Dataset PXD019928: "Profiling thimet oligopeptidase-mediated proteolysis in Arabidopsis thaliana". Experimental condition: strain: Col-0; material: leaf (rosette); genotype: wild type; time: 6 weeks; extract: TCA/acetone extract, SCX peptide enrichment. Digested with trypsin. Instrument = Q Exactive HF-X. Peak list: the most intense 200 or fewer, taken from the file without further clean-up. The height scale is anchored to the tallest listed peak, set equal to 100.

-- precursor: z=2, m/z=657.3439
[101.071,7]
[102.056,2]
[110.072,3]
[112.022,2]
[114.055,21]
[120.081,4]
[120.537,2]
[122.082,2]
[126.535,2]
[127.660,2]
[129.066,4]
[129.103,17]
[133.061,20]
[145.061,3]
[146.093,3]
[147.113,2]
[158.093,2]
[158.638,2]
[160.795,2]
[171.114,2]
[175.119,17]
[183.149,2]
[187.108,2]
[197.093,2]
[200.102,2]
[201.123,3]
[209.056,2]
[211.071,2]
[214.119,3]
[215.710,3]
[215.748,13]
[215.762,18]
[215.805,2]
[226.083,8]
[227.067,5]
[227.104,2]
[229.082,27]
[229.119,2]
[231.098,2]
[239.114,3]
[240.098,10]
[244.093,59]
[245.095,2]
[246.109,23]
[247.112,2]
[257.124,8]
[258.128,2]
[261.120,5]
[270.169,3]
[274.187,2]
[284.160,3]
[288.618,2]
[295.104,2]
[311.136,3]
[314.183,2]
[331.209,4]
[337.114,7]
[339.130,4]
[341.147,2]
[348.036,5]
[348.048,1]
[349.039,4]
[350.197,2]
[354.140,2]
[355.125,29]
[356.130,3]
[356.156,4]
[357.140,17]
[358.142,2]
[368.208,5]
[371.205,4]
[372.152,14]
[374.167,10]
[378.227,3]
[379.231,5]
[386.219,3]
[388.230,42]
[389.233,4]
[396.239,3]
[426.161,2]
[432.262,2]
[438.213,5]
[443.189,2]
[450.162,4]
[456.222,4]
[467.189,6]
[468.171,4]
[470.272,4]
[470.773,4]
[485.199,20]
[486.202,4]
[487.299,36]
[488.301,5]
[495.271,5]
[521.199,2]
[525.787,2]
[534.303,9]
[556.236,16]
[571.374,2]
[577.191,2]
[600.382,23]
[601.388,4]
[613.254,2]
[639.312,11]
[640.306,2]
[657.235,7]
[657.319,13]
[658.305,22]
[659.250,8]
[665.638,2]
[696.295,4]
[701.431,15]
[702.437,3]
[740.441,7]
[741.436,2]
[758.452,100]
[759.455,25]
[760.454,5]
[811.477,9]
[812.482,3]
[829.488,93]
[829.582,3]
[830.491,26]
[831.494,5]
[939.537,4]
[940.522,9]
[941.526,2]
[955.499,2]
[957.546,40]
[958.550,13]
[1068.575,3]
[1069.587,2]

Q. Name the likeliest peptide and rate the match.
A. (+42.01)-ADQQAGTIVGGVR - confident

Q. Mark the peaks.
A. 175.119 y1; 274.187 y2; 331.209 y3; 388.230 y4; 487.299 y5; 600.382 y6; 701.431 y7; 758.452 y8; 829.488 y9; 957.546 y10; 114.055 b1; 229.082 b2; 357.140 b3; 485.199 b4; 556.236 b5; 613.254 b6; 158.093 y1-NH3; 314.183 y3-NH3; 371.205 y4-NH3; 470.272 y5-NH3; 740.441 y8-H2O; 811.477 y9-H2O; 939.537 y10-H2O; 940.522 y10-NH3; 1068.575 y11-NH3; 534.303 y11-H2O²⁺; 211.071 b2-H2O; 339.130 b3-H2O; 467.189 b4-H2O; 468.171 b4-NH3; 696.295 b7-H2O; 129.066 int. AG; 200.102 int. QA; 214.119 int. VGG; 244.093 int. DQ; 257.124 int. QQ; 372.152 int. DQQ; 443.189 int. DQQA; 101.071 Imm-Q; 245.095 int. DQ isotope; 258.128 int. QQ isotope; 358.142 b3 isotope; 389.233 y4 isotope; 486.202 b4 isotope; 488.301 y5 isotope; 601.388 y6 isotope; 702.437 y7 isotope; 759.455 y8 isotope; 760.454 y8 2nd isotope; 812.482 y9-H2O isotope; 830.491 y9 isotope; 831.494 y9 2nd isotope; 941.526 y10-NH3 isotope; 958.550 y10 isotope; 1069.587 y11-NH3 isotope

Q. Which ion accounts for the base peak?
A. Peak at m/z 758.452, assigned y8: the last 8 residues (GTIVGGVR), charge 1+.

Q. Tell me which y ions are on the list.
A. y1, y2, y3, y4, y5, y6, y7, y8, y9 and y10.

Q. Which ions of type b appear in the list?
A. b1, b2, b3, b4, b5 and b6.